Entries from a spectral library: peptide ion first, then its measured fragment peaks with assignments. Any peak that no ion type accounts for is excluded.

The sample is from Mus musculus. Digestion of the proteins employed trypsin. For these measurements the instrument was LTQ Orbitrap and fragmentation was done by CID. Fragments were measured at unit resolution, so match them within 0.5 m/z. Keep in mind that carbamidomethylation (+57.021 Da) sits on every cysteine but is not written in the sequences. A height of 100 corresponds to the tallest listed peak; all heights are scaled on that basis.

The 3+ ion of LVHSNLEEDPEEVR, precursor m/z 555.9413
pico 175.1 intens. 9 (y1)
pico 276.3 intens. 12 (b5^2)
pico 315.3 intens. 47 (y5^2)
pico 332.7 intens. 10 (b6^2)
pico 373.0 intens. 26 (y6^2)
pico 397.4 intens. 15 (b7^2)
pico 461.8 intens. 30 (b8^2)
pico 510.3 intens. 17 (b9-18^2)
pico 514.5 intens. 10 (y4-18)
pico 519.3 intens. 100 (b9^2)
pico 629.4 intens. 61 (y5)
pico 664.5 intens. 8 (b6)
pico 744.5 intens. 30 (y6)
pico 793.6 intens. 16 (b7)
pico 873.5 intens. 28 (y7)
pico 922.7 intens. 11 (b8)
pico 1037.6 intens. 19 (b9)
ID confidence: high, 99%

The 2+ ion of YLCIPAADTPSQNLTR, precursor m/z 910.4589
pico 437.3 intens. 25 (b3)
pico 438.4 intens. 3 (b3 13C)
pico 503.4 intens. 3 (y4)
pico 522.4 intens. 3 (a4)
pico 550.2 intens. 10 (b4)
pico 789.3 intens. 6 (b7)
pico 790.4 intens. 3 (b7 13C)
pico 815.6 intens. 18 (y7)
pico 816.6 intens. 7 (y7 13C)
pico 886.5 intens. 4 (b8-18)
pico 1005.6 intens. 8 (b9)
pico 1031.6 intens. 12 (y9)
pico 1032.7 intens. 5 (y9 13C)
pico 1252.7 intens. 3 (y12-18)
pico 1270.7 intens. 100 (y12)
pico 1271.7 intens. 55 (y12 13C)
pico 1383.9 intens. 6 (y13)
ID confidence: fairly high, 90%